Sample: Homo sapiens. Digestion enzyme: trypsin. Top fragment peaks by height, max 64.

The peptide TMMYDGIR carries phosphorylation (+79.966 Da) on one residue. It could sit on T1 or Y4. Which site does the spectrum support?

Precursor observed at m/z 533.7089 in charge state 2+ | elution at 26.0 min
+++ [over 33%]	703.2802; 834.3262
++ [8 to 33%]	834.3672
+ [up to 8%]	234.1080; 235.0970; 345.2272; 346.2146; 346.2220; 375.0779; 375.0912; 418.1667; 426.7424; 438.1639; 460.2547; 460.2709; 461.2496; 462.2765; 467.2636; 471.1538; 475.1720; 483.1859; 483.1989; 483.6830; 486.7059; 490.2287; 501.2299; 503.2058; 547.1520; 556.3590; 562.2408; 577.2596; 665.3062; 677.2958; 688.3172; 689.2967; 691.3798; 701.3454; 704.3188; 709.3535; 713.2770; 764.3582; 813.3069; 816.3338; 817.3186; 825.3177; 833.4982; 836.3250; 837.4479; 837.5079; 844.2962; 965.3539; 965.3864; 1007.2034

Y4 bears the modification, and the peptide is TMMY(ph)DGIR. The ions y7++ at 483.1859, y5+ at 703.2802 and y6+ at 834.3262 fit Y4 and not T1.

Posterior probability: 99%
Peak assignments:
m/z 345.2272: y3+
m/z 375.0779: internal MY(ph)
m/z 460.2547: y4+
m/z 483.1859: y7++
m/z 703.2802: y5+
m/z 834.3262: y6+
m/z 965.3539: y7+